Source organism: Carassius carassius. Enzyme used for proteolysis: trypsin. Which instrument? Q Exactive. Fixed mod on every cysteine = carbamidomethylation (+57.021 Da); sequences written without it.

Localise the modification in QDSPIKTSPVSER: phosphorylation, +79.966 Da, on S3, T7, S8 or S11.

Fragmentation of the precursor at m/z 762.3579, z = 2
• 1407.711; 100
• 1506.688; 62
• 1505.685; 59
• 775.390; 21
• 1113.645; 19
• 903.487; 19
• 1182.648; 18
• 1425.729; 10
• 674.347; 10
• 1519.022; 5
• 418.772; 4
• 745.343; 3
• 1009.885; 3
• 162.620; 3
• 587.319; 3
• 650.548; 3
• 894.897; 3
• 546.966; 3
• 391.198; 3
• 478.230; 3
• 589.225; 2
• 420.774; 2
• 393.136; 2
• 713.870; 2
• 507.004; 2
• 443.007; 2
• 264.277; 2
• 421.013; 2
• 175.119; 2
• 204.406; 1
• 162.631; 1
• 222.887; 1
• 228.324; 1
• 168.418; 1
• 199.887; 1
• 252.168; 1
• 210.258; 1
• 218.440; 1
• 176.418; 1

The assignment to S3 agrees with y7 at 775.390, y8 at 903.487 and y10 at 1113.645, while the assignment to T7 does not. Modification at S3 explains y7 at 775.390, y8 at 903.487 and y10 at 1113.645; modification at S8 does not. Compatible with y7 at 775.390, y8 at 903.487 and y10 at 1113.645: S3. Not compatible: S11. The modification is on S3: QDS[Phospho]PIKTSPVSER.

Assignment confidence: 0.99
Ions assigned: 175.119: y1 | 391.198: y3 | 587.319: y5 | 674.347: y6 | 775.390: y7 | 903.487: y8 | 1113.645: y10 | 1182.648: y11-H3PO4